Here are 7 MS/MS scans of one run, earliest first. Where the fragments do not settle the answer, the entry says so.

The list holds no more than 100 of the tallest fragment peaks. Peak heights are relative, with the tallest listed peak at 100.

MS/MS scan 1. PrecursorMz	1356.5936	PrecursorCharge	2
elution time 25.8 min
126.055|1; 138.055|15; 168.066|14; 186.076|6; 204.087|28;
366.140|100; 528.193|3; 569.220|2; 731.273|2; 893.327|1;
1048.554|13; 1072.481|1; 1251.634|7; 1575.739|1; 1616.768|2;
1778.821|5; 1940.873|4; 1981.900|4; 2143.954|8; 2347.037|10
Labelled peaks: no ion series assigned
Assignment: none found
Neutral mass: 2711.173 Da

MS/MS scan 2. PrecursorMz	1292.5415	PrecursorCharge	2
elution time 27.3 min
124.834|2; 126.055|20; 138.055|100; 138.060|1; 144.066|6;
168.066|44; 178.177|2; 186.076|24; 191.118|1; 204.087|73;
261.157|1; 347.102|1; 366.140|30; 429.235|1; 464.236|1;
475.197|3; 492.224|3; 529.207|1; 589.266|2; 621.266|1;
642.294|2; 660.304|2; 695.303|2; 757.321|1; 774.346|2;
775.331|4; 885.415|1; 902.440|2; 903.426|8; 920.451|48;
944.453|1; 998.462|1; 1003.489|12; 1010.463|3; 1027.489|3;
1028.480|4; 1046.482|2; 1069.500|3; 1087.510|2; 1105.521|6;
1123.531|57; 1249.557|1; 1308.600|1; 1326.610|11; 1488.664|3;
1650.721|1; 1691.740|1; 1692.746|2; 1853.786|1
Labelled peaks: 261.16 y2+ | 492.22 y4+ | 621.27 y5+ | 429.24 b4+ | 589.27 b5+ | 660.30 b6+ | 774.35 b7+ | 475.20 y4-NH3+ | 642.29 b6-H2O+ | 757.32 b7-NH3+ | 138.06 HexNAc fragment oxonium | 144.07 HexNAc fragment oxonium | 168.07 HexNAc-2H2O oxonium | 186.08 HexNAc-H2O oxonium | 204.09 HexNAc oxonium | 366.14 HexHexNAc oxonium | 920.45 Y0+ | 1123.53 Y1+ | 1326.61 Y2+ | 1488.66 Y3+ | 1650.72 Y4+
Assignment: LSVEC(+57.02)AN(+1663.61)K
Confidence: 0.90
Modified residues: carbamidomethylation on C5 and an N-glycan of composition HexNAc5Hex4 on N7; Chemical formula: C101H170N16O59S; Explained intensity: 82%; Taxon: Mus musculus; Neutral mass: 2583.068 Da; Residues the ladder does not order: L1-V3

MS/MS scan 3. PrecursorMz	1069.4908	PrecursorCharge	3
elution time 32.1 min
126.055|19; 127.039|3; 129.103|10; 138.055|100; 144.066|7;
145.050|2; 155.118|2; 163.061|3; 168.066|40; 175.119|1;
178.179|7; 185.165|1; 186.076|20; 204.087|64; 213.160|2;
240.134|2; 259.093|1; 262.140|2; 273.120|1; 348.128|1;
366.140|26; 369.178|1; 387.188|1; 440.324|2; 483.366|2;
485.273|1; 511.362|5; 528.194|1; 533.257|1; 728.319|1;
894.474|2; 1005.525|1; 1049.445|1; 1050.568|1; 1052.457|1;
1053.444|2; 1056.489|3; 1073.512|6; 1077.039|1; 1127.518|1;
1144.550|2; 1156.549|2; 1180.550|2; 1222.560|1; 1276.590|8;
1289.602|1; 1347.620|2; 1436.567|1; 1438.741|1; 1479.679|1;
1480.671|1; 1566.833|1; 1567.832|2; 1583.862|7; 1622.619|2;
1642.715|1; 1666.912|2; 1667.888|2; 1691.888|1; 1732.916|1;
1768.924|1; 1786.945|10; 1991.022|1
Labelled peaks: 1073.51 y10+ | 1144.55 y11+ | 440.32 b4+ | 511.36 b5+ | 129.10 y1-H2O+ | 1056.49 y10-NH3+ | 1127.52 y11-NH3+ | 1438.74 y14-NH3+ | 483.37 a5+ | 138.06 HexNAc fragment oxonium | 144.07 HexNAc fragment oxonium | 168.07 HexNAc-2H2O oxonium | 186.08 HexNAc-H2O oxonium | 204.09 HexNAc oxonium | 366.14 HexHexNAc oxonium | 528.19 Hex2HexNAc oxonium | 1583.86 Y0+ | 1786.95 Y1+ | 185.17 VL-CO internal | 213.16 VL internal | 259.09 EE internal
Assignment: KVLVAPPSEEAN(+1622.58)TTK
Confidence: 0.90
Modified residues: an N-glycan of composition HexNAc4Hex5 on N12; Chemical formula: C131H220N22O69; Explained intensity: 77%; Taxon: Mus musculus; Neutral mass: 3205.451 Da; Residues the ladder does not order: K1-V4, P6-K15

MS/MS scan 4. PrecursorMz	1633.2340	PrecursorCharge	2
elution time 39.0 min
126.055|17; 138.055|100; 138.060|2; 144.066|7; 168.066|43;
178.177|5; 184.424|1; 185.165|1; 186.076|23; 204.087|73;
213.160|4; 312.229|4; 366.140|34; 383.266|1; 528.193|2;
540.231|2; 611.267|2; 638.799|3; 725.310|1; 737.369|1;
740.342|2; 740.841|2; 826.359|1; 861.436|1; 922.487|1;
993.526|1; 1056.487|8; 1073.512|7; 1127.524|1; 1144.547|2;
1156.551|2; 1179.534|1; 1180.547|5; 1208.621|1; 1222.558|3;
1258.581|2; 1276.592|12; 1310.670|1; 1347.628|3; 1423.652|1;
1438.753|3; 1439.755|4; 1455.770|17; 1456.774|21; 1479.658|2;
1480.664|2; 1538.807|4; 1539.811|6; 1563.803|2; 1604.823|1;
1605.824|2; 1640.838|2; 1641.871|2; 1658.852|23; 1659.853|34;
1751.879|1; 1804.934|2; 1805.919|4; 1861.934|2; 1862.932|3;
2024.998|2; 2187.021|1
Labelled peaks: 1073.51 y10+ | 1144.55 y11+ | 213.16 b2+ | 312.23 b3+ | 383.27 b4+ | 922.49 b9+ | 993.53 b10+ | 1208.62 b12+ | 1056.49 y10-NH3+ | 1127.52 y11-NH3+ | 185.17 a2+ | 138.06 HexNAc fragment oxonium | 144.07 HexNAc fragment oxonium | 168.07 HexNAc-2H2O oxonium | 186.08 HexNAc-H2O oxonium | 204.09 HexNAc oxonium | 366.14 HexHexNAc oxonium | 528.19 Hex2HexNAc oxonium | 1455.77 Y0+ | 1658.85 Y1+ | 1861.93 Y2+ | 540.23 PPSEE internal | 611.27 PPSEEA internal | 1456.77 Y0+ isotope | 1659.85 Y1+ isotope | 1862.93 Y2+ isotope
Assignment: VLVAPPSEEANTTK, glycosylated (about 1810 Da of glycan, composition uncertain)
Confidence: 0.90
Neutral mass: 3264.453 Da

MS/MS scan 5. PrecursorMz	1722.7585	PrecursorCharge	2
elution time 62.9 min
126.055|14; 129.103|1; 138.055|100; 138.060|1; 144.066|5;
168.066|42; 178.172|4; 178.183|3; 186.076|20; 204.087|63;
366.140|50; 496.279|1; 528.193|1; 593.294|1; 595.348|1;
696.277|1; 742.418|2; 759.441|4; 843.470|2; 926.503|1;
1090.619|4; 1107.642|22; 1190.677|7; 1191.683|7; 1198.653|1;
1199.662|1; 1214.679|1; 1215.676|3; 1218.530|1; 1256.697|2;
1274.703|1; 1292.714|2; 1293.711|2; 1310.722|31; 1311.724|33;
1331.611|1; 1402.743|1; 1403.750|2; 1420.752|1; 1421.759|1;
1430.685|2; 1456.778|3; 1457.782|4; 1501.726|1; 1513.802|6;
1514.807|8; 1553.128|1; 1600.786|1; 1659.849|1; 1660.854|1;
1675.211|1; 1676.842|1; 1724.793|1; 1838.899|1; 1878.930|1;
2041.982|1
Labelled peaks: 496.28 y4+ | 759.44 b7+ | 129.10 y1-H2O+ | 593.29 y5-NH3+ | 595.35 b6-NH3+ | 742.42 b7-NH3+ | 843.47 b8-NH3+ | 138.06 HexNAc fragment oxonium | 144.07 HexNAc fragment oxonium | 168.07 HexNAc-2H2O oxonium | 186.08 HexNAc-H2O oxonium | 204.09 HexNAc oxonium | 366.14 HexHexNAc oxonium | 528.19 Hex2HexNAc oxonium | 1107.64 Y0+ | 1310.72 Y1+ | 1456.78 Y1+Fuc+ | 1513.80 Y2+ | 1659.85 Y2+Fuc+ | 1311.72 Y1+ isotope | 1457.78 Y1+Fuc+ isotope | 1514.81 Y2+ isotope | 1660.85 Y2+Fuc+ isotope
Assignment: VLTLAN(+2336.85)FTTK
Confidence: 0.90
Modified residues: an N-glycan of composition HexNAc6Hex6Fuc1 on N6; Chemical formula: C141H234N18O79; Explained intensity: 84%; Taxon: Mus musculus; Neutral mass: 3443.502 Da; Residues the ladder does not order: V1-N6, T8-K10

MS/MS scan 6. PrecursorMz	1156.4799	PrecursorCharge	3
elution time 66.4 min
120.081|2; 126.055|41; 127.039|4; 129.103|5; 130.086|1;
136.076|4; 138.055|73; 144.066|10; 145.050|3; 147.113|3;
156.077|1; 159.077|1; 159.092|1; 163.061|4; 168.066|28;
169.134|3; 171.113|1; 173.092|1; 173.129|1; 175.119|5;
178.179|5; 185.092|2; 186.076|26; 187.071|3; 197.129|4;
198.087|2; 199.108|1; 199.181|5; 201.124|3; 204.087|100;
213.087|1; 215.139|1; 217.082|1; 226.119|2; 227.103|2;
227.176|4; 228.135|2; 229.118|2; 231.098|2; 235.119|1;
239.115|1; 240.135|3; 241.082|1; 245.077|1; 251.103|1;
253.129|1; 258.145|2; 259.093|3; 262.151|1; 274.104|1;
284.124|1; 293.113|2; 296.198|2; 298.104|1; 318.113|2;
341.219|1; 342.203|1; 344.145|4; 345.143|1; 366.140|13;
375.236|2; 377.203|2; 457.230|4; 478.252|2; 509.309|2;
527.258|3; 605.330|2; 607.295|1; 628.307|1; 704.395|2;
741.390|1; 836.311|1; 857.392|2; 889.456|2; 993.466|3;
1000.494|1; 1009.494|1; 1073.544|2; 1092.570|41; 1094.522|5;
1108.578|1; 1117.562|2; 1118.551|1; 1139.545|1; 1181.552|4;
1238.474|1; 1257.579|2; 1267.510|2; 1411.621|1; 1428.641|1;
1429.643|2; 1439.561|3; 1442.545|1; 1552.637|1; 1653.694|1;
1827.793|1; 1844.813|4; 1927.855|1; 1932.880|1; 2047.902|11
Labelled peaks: 175.12 y1+ | 262.15 y2+ | 375.24 y3+ | 605.33 y5+ | 704.40 y6+ | 993.47 y8+ | 1094.52 y9+ | 1257.58 y10+ | 1428.64 y12+ | 187.07 b2+ | 318.11 b3+ | 1411.62 y12-NH3+ | 1653.69 b15-NH3+ | 159.08 a2+ | 138.06 HexNAc fragment oxonium | 144.07 HexNAc fragment oxonium | 168.07 HexNAc-2H2O oxonium | 186.08 HexNAc-H2O oxonium | 204.09 HexNAc oxonium | 366.14 HexHexNAc oxonium | 1844.81 Y0+ | 2047.90 Y1+ | 173.13 VT-CO internal | 201.12 VT internal | 213.09 TE-H2O internal | 229.12 EV internal | 231.10 TE internal | 136.08 imm Y | 1429.64 y12+ isotope
Assignment: DAMVGNYTC(+57.02)EVTELSR carrying about 1623 Da of N-glycan of unsettled composition
Confidence: 0.90
Neutral mass: 3466.418 Da

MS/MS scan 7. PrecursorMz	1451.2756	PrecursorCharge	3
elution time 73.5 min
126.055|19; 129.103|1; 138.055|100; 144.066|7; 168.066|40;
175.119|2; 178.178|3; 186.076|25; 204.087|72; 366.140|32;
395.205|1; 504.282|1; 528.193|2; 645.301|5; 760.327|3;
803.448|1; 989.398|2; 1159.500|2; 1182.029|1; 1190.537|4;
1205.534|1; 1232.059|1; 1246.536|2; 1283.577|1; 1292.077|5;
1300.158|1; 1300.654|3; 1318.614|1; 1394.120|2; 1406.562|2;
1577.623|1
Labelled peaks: 175.12 y1+ | 395.21 y3+ | 645.30 y5+ | 760.33 y6+ | 989.40 y8+ | 1159.50 y10+ | 1246.54 y11+ | 1406.56 y12+ | 1577.62 y14+ | 504.28 b4+ | 803.45 b6+ | 138.06 HexNAc fragment oxonium | 144.07 HexNAc fragment oxonium | 168.07 HexNAc-2H2O oxonium | 186.08 HexNAc-H2O oxonium | 204.09 HexNAc oxonium | 366.14 HexHexNAc oxonium | 528.19 Hex2HexNAc oxonium | 1190.54 Y0++ | 1292.08 Y1++
Assignment: FKLDWLGNC(+57.02)SGLNDDSYGYR, glycosylated (about 1972 Da of glycan, composition uncertain)
Confidence: 0.90
Neutral mass: 4350.805 Da

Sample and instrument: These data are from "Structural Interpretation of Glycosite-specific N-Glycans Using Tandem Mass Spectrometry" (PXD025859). Recorded for this sample: organism: Mus musculus; material: brain; treatment: sialidase. Proteolytic enzyme: trypsin. Acquisition: HCD on Orbitrap Fusion Lumos.